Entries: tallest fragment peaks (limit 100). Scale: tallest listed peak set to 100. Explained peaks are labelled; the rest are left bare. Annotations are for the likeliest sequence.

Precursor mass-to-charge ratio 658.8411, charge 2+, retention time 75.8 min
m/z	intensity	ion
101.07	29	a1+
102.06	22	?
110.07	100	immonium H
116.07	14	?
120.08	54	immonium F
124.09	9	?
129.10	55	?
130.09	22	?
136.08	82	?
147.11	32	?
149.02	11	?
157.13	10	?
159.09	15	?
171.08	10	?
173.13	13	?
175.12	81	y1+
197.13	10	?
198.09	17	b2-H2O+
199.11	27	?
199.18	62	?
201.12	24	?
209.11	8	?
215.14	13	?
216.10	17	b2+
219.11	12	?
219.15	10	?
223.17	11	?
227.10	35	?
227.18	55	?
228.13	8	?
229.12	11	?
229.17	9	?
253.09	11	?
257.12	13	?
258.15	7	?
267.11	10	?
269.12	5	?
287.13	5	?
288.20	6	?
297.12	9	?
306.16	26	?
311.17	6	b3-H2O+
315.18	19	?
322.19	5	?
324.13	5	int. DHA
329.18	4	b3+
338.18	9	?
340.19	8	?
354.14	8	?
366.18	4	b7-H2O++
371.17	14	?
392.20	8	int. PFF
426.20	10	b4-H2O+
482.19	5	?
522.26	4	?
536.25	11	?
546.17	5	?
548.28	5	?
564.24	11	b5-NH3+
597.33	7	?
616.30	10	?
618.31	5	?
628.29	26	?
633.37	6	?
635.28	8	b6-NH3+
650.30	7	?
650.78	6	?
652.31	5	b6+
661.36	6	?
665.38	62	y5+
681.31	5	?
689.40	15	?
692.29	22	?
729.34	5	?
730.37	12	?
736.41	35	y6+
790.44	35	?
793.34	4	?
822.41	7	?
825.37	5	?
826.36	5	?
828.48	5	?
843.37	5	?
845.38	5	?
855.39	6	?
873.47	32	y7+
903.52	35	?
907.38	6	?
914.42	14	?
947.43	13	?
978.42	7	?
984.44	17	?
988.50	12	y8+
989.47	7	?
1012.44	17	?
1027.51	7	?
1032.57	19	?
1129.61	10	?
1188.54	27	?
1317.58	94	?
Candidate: QSIDHAPFFVR (prob. 99%)
Calculated monoisotopic mass: 1315.6673 Da | Error: +0.2 ppm | Intensity explained: 29% | From protein: Pyruvate kinase (A0A5K4EZZ9) | Neutral mass: 1315.668 Da | Stretches of unproven order: Q1-S2, P7-V10

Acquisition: This one is from Schistosoma mansoni. Adult worms perfused from mice at 45 days, fixed in RNAlater, microdissected; sonicated, RapiGest denaturation, reduction/alkylation, trypsin digestion; nano-LC-MS/MS DDA on Q Exactive HF, Orbitrap Fusion (CID/HCD) or Q Exactive (geLC). Proteolysis was carried out with trypsin.